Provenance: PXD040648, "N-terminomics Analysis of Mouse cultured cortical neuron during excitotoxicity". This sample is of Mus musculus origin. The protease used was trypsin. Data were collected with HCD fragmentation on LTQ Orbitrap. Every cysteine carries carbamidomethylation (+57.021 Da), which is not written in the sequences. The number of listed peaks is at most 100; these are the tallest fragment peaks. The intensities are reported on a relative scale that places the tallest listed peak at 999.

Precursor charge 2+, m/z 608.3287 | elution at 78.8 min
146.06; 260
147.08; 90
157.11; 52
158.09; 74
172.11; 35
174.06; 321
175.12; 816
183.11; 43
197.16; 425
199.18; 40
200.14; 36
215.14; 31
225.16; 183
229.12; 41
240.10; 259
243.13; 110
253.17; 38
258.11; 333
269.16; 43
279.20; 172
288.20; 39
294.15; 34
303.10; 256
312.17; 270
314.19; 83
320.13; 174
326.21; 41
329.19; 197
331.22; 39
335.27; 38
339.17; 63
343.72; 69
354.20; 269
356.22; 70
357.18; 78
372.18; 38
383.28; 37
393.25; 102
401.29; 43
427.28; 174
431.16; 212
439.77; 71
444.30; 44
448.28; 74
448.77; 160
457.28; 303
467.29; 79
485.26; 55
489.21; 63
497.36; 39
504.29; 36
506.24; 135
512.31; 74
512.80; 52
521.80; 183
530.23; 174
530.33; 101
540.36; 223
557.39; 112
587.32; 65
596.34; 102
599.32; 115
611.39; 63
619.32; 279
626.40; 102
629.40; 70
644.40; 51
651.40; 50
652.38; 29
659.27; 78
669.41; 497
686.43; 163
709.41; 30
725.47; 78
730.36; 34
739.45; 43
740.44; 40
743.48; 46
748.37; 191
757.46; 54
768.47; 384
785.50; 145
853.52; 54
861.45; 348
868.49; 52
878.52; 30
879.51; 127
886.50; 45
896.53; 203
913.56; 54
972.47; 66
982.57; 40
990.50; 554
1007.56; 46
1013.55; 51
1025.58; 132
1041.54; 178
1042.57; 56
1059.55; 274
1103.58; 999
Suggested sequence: (+42.01)-MEQVEILRR (confident)
Mods: acetylation on the N-terminus
Monoisotopic mass: 1214.6441 Da
Mass error: -1.1 ppm
Bonds covered: 8 of 8
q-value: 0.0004
Protein match: Tyrosine-protein phosphatase non-receptor type 12 (Ptpn12, P35831)
Matched peaks:
175.12  y1
331.22  y2
444.30  y3
557.39  y4
279.20  y4^2
686.43  y5
343.72  y5^2
785.50  y6
393.25  y6^2
913.56  y7
457.28  y7^2
521.80  y8^2
174.06  b1
303.10  b2
431.16  b3
530.23  b4
659.27  b5
1041.54  b8
157.11  y1-H2O
158.09  y1-NH3
314.19  y2-NH3
427.28  y3-NH3
540.36  y4-NH3
669.41  y5-NH3
768.47  y6-NH3
896.53  y7-NH3
448.28  y7-H2O^2
448.77  y7-NH3^2
1025.58  y8-NH3
512.80  y8-H2O^2
146.06  a1
1013.55  a8
215.14  internal EI-CO
229.12  internal VE
240.10  internal EQ-H2O
243.13  internal EI
258.11  internal EQ
339.17  internal EQV-H2O
356.22  internal EIL
357.18  internal EQV
383.28  internal ILR